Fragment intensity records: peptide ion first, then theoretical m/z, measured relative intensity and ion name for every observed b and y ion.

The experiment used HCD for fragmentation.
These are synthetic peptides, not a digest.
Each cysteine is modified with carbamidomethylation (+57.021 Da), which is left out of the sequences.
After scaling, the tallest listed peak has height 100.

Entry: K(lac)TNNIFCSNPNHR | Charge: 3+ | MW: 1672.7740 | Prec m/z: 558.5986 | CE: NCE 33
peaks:
- 156.593 / 1 [y2 2+]
- 175.119 / 28 [y1]
- 262.140 / 21 [y4 2+]
- 265.632 / 2 [b4 2+]
- 302.171 / 14 [b2]
- 312.178 / 13 [y2]
- 319.162 / 2 [y5 2+]
- 322.174 / 2 [b5 2+]
- 395.708 / 3 [b6 2+]
- 416.214 / 5 [b3]
- 426.221 / 11 [y3]
- 523.274 / 100 [y4]
- 530.257 / 43 [b4]
- 637.316 / 27 [y5]
- 643.341 / 56 [b5]
- 724.349 / 56 [y6]
- 790.409 / 9 [b6]

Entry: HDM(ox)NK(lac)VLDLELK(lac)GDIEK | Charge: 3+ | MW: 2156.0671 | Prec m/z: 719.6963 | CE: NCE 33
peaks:
- 147.113 / 24 [y1]
- 195.123 / 5 [y3 2+]
- 253.093 / 6 [b2]
- 276.155 / 20 [y2]
- 357.647 / 100 [b5 2+]
- 381.206 / 5 [y6 2+]
- 389.239 / 18 [y3]
- 400.129 / 3 [b3]
- 407.182 / 20 [b6 2+]
- 437.748 / 8 [y7 2+]
- 463.724 / 4 [b7 2+]
- 504.266 / 13 [y4]
- 514.171 / 12 [b4]
- 521.237 / 8 [b8 2+]
- 561.288 / 93 [y5]
- 577.779 / 3 [b9 2+]
- 714.288 / 78 [b5]
- 761.404 / 76 [y6]
- 813.356 / 80 [b6]
- 874.488 / 73 [y7]
- 926.440 / 19 [b7]
- 1003.531 / 45 [y8]
- 1041.467 / 70 [b8]
- 1116.615 / 18 [y9]
- 1154.551 / 10 [b9]
- 1231.642 / 32 [y10]
- 1283.594 / 19 [b10]
- 1344.726 / 20 [y11]
- 1396.678 / 9 [b11]

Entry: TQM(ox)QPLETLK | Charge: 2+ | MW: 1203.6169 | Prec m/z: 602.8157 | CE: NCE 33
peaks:
- 147.113 / 37 [y1]
- 230.114 / 60 [b2]
- 260.197 / 12 [y2]
- 361.245 / 22 [y3]
- 377.149 / 12 [b3]
- 490.287 / 13 [y4]
- 505.208 / 5 [b4]
- 700.424 / 100 [y6]
- 975.518 / 43 [y8]

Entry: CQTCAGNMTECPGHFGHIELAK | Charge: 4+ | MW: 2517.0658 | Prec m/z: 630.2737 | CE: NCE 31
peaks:
- 147.113 / 53 [y1]
- 218.150 / 23 [y2]
- 289.096 / 28 [b2]
- 331.234 / 23 [y3]
- 370.201 / 1 [y10 3+]
- 390.144 / 17 [b3]
- 402.552 / 3 [y11 3+]
- 455.896 / 11 [y12 3+]
- 460.277 / 11 [y4]
- 526.288 / 6 [y9 2+]
- 550.175 / 20 [b4]
- 554.799 / 1 [y10 2+]
- 573.361 / 7 [y5]
- 603.325 / 100 [y11 2+]
- 614.287 / 5 [y16 3+]
- 621.212 / 23 [b5]
- 678.233 / 11 [b6]
- 683.340 / 48 [y12 2+]
- 710.420 / 4 [y6]
- 743.999 / 1 [y20 3+]
- 747.862 / 31 [y13 2+]
- 767.441 / 13 [y7]
- 792.276 / 23 [b7]
- 798.385 / 74 [y14 2+]
- 863.906 / 15 [y15 2+]
- 914.509 / 20 [y8]
- 920.927 / 4 [y16 2+]
- 923.317 / 7 [b8]
- 949.438 / 7 [y17 2+]
- 984.956 / 1 [y18 2+]
- 1051.568 / 2 [y9]
- 1108.590 / 3 [y10]
- 1186.487 / 1 [b21 2+]
- 1205.643 / 17 [y11]
- 1365.673 / 1 [y12]

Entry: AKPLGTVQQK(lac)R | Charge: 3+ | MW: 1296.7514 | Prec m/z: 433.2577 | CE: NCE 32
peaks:
- 175.119 / 24 [y1]
- 200.139 / 13 [b2]
- 252.150 / 4 [y3 2+]
- 316.180 / 6 [y4 2+]
- 334.211 / 8 [b7 2+]
- 365.714 / 3 [y5 2+]
- 375.235 / 25 [y2]
- 467.298 / 1 [b5]
- 503.294 / 54 [y3]
- 549.817 / 11 [y9 2+]
- 562.327 / 1 [b10 2+]
- 568.345 / 18 [b6]
- 631.352 / 100 [y4]
- 667.414 / 5 [b7]
- 730.421 / 8 [y5]
- 795.472 / 2 [b8]
- 888.490 / 7 [y7]
- 1098.627 / 1 [y9]

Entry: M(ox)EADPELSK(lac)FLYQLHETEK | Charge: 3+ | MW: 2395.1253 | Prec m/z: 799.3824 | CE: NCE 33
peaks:
- 147.113 / 18 [y1]
- 276.155 / 5 [y2]
- 277.085 / 44 [b2]
- 322.156 / 100 [y5 2+]
- 348.122 / 33 [b3]
- 377.203 / 19 [y3]
- 378.698 / 4 [y6 2+]
- 463.149 / 25 [b4]
- 506.246 / 21 [y4]
- 643.305 / 49 [y5]
- 654.335 / 4 [y10 2+]
- 689.245 / 8 [b6]
- 754.393 / 5 [y11 2+]
- 756.389 / 43 [y6]
- 797.909 / 5 [y12 2+]
- 802.329 / 16 [b7]
- 884.447 / 21 [y7]
- 967.499 / 16 [y15 2+]
- 1047.510 / 61 [y8]
- 1060.531 / 7 [y17 2+]
- 1089.477 / 7 [b9]
- 1160.595 / 65 [y9]
- 1307.663 / 49 [y10]
- 1507.779 / 14 [y11]
- 1594.811 / 21 [y12]
- 1707.895 / 6 [y13]

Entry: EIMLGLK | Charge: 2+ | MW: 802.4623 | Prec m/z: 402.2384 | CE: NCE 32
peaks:
- 147.113 / 46 [y1]
- 215.655 / 2 [y4 2+]
- 243.134 / 8 [b2]
- 260.197 / 11 [y2]
- 281.175 / 12 [y5 2+]
- 317.218 / 100 [y3]
- 337.717 / 1 [y6 2+]
- 374.174 / 1 [b3]
- 430.302 / 71 [y4]
- 544.280 / 1 [b5]
- 561.343 / 87 [y5]
- 674.427 / 3 [y6]

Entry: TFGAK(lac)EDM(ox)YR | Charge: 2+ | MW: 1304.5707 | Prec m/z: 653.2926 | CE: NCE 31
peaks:
- 175.119 / 100 [y1]
- 249.123 / 72 [b2]
- 289.153 / 2 [b5 2+]
- 306.145 / 46 [b3]
- 338.182 / 50 [y2]
- 377.182 / 1 [b4]
- 465.205 / 24 [y6 2+]
- 484.705 / 4 [b8 2+]
- 485.218 / 28 [y3]
- 500.724 / 14 [y7 2+]
- 529.235 / 7 [y8 2+]
- 566.237 / 4 [b9 2+]
- 577.298 / 10 [b5]
- 600.245 / 27 [y4]
- 602.769 / 1 [y9 2+]
- 729.287 / 75 [y5]
- 929.403 / 33 [y6]
- 1000.440 / 6 [y7]
- 1057.462 / 71 [y8]
- 1204.530 / 4 [y9]

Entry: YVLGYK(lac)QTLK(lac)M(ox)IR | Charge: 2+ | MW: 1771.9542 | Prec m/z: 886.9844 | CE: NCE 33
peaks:
- 175.119 / 44 [y1]
- 263.139 / 77 [b2]
- 288.203 / 24 [y2]
- 376.223 / 19 [b3]
- 433.245 / 20 [b4]
- 435.238 / 20 [y3]
- 589.334 / 19 [y8 2+]
- 635.354 / 23 [y4]
- 849.486 / 46 [y6]
- 977.545 / 51 [y7]
- 1138.614 / 11 [b9]
- 1177.661 / 32 [y8]
- 1340.724 / 9 [y9]
- 1397.746 / 100 [y10]
- 1510.830 / 13 [y11]

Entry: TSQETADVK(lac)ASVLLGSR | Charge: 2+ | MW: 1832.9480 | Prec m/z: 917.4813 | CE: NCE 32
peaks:
- 175.119 / 100 [y1]
- 189.087 / 18 [b2]
- 262.151 / 18 [y2]
- 317.146 / 5 [b3]
- 319.172 / 25 [y3]
- 432.257 / 23 [y4]
- 446.188 / 14 [b4]
- 545.341 / 24 [y5]
- 547.236 / 9 [b5]
- 644.409 / 7 [y6]
- 645.315 / 4 [b12 2+]
- 731.441 / 31 [y7]
- 733.300 / 8 [b7]
- 758.399 / 5 [b14 2+]
- 759.412 / 11 [y14 2+]
- 802.478 / 32 [y8]
- 830.425 / 5 [b16 2+]
- 1002.594 / 30 [y9]
- 1101.663 / 6 [y10]
- 1216.690 / 14 [y11]
- 1287.727 / 6 [y12]
- 1388.774 / 13 [y13]

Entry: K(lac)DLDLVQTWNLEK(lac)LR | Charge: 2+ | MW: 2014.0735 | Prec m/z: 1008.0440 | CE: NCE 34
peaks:
- 175.119 / 100 [y1]
- 288.203 / 27 [y2]
- 316.150 / 70 [b2]
- 429.234 / 35 [b3]
- 544.261 / 38 [b4]
- 617.362 / 14 [y4]
- 657.345 / 23 [b5]
- 844.489 / 34 [y6]
- 1030.568 / 37 [y7]
- 1131.616 / 59 [y8]
- 1259.674 / 96 [y9]
- 1358.743 / 60 [y10]
- 1471.827 / 16 [y11]

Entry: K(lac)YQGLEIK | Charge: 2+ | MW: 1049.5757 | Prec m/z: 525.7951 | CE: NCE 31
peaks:
- 147.113 / 100 [y1]
- 260.197 / 56 [y2]
- 364.187 / 37 [b2]
- 389.239 / 18 [y3]
- 396.200 / 5 [b6 2+]
- 425.737 / 1 [y7 2+]
- 492.245 / 25 [b3]
- 502.324 / 7 [y4]
- 549.267 / 8 [b4]
- 559.345 / 72 [y5]
- 662.351 / 8 [b5]
- 687.404 / 75 [y6]
- 791.393 / 15 [b6]
- 850.467 / 79 [y7]